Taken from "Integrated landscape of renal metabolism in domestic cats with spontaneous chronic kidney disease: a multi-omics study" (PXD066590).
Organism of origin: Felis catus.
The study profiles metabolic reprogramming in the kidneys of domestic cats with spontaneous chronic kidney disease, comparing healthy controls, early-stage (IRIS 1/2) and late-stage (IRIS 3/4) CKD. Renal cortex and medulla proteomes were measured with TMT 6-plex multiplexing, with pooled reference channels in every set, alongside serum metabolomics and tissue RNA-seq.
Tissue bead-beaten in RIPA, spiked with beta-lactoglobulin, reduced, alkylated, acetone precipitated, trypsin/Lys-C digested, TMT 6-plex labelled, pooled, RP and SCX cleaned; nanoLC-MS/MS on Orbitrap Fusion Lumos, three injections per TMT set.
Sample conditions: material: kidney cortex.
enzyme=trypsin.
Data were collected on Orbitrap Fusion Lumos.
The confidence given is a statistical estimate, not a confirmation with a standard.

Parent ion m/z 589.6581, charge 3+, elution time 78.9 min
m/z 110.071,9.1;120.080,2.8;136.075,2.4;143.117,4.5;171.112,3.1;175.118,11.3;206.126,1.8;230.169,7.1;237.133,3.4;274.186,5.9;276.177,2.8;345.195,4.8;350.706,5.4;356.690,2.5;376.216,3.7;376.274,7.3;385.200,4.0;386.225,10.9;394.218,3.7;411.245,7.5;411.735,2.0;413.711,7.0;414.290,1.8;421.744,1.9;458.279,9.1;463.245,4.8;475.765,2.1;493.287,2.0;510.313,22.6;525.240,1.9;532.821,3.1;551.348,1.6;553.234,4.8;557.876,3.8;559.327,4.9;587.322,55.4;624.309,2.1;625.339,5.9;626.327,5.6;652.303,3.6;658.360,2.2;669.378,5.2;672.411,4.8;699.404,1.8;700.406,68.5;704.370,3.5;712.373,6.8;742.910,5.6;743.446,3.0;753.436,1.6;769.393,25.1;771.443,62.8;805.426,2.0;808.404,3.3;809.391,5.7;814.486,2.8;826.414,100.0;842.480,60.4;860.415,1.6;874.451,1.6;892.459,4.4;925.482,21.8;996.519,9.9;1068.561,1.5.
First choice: [TMT6plex]-DLELAAVGGSDVHVR [0.99]
Formula: C73[13C]4H128N21[15N]O25 | Monoisotopic mass: 1765.9526 Da | Error: -0.0 ppm | Explained intensity: 85% | Cleavages seen: 14 of 14 | Source protein: Enoyl-[acyl-carrier-protein] reductase, mitochondrial (MECR, A0ABI8A2T1) | Position in protein: 62-76 | Species: Felis catus | Stretches of unproven order: none
What each peak is: [(110.07, "H immonium"), (143.12, "AV-CO internal"), (171.11, "AV internal"), (175.12, "y1"), (206.13, "y3²⁺"), (230.17, "intact tag"), (237.13, "VH internal"), (274.19, "y2"), (345.20, "b1"), (356.69, "y6²⁺"), (385.20, "y7²⁺"), (394.22, "y3-NH3"), (411.25, "y3"), (413.71, "y8²⁺"), (458.28, "b2"), (463.25, "y9²⁺"), (493.29, "y4-NH3"), (510.31, "y4"), (559.33, "a3"), (587.32, "b3"), (625.34, "y5"), (672.41, "a4"), (700.41, "b4"), (712.37, "y6"), (743.45, "a5"), (753.44, "b5-H2O"), (769.39, "y7"), (771.44, "b5"), (808.40, "y8-H2O"), (809.39, "y8-NH3"), (814.49, "a6"), (826.41, "y8"), (842.48, "b6"), (925.48, "y9"), (996.52, "y10")]